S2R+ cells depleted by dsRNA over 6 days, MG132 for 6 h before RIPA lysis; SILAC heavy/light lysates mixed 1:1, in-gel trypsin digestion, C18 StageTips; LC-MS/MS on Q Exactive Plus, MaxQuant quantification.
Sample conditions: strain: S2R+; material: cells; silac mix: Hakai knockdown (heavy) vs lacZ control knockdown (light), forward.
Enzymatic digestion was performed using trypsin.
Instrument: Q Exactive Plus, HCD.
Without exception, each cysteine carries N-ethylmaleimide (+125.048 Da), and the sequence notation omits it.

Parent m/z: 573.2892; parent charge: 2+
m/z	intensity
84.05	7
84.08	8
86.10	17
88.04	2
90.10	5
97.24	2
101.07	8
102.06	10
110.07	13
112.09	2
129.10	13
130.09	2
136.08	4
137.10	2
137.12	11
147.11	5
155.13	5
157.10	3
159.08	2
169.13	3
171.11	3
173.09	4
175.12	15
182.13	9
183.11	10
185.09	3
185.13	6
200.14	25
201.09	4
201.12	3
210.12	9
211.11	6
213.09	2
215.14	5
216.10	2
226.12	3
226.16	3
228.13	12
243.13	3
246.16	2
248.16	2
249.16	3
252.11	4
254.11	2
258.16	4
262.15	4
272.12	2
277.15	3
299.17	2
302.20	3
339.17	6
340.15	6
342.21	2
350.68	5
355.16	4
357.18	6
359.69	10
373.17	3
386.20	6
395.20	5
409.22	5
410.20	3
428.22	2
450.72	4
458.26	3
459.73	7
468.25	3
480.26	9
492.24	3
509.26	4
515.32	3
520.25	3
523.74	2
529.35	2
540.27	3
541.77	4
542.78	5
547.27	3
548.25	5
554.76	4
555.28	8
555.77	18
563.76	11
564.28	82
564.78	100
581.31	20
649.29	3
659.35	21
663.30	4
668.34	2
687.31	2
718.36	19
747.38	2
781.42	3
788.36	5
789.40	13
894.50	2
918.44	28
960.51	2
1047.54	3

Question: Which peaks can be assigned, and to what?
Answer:
- 84.05: immonium E-H2O
- 101.07: a1
- 102.06: immonium E
- 110.07: immonium H
- 112.09: immonium R-NH3
- 173.09: internal TA
- 175.12: y1
- 200.14: a2
- 201.09: internal EA
- 210.12: b2-H2O
- 211.11: b2-NH3
- 228.13: b2
- 262.15: y2
- 339.17: b3-H2O
- 340.15: b3-NH3
- 350.68: y6-H2O 2+
- 357.18: b3
- 359.69: y6 2+
- 386.20: y7-H2O 2+
- 395.20: y7 2+
- 409.22: y3
- 410.20: b4-H2O
- 428.22: b4
- 450.72: y8-H2O 2+
- 459.73: y8 2+
- 480.26: y4
- 509.26: y9 2+
- 547.27: b5-H2O
- 548.25: b5-NH3
- 564.28: p-H2O 2+
- 564.78: p-NH3 2+
- 581.31: y5
- 649.29: b6-NH3
- 718.36: y6
- 789.40: y7
- 918.44: y8

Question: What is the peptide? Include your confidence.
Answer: QVEAHTAFSR
Posterior probability: 99%

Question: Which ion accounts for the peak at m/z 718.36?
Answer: The peak at m/z 718.36 comes from y6, that is, the last 6 residues (HTAFSR), charge 1+.

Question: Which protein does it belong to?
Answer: NADPH-dependent diflavin oxidoreductase 1 (CG13667-RB, D0IQG3), residues 500 to 509 (other genes whose proteins hold it: 2).

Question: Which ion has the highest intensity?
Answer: m/z 564.78 represents p-NH3 2+, namely the whole peptide after loss of ammonia.

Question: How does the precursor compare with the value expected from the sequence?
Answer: Theoretical m/z = 573.2885, thus error = +1.2 ppm.